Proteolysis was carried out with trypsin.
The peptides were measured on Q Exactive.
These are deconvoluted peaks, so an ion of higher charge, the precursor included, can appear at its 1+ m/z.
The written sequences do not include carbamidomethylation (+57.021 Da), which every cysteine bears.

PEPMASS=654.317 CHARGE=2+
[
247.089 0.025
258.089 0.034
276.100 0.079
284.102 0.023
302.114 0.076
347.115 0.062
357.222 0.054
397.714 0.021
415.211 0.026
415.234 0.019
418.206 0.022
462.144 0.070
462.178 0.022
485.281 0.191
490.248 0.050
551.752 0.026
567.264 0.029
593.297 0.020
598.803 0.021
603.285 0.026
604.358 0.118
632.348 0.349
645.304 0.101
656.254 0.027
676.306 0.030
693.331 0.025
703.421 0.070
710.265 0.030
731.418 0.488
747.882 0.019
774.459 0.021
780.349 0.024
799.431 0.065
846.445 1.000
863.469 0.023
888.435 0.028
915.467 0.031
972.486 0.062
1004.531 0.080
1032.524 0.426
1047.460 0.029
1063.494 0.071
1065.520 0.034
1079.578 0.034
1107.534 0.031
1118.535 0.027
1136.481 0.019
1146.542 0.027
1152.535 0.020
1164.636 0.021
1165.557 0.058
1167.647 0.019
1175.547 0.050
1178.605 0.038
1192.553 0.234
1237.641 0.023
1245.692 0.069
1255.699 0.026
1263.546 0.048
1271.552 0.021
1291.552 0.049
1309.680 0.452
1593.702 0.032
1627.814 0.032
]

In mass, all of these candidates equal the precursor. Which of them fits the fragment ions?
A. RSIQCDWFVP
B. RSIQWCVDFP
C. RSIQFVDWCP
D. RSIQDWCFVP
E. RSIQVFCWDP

Which one? C, RSIQFVDWCP. Match counts for b and y ions: 4 for A, 3 for B, 9 for C, 3 for D and 4 for E.

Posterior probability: 99%
Annotated peaks:
846.45 b7
731.42 b6
1032.52 b8
632.35 b5
1192.55 b9
485.28 b4
604.36 a5
645.30 p-H2O++
1004.53 a8
276.10 y2
302.11 internal DW
462.14 internal DWC
703.42 a6
347.12 internal WC
357.22 b3
258.09 y2-H2O
1047.46 y8-NH3
415.21 b7-NH3++
462.18 y3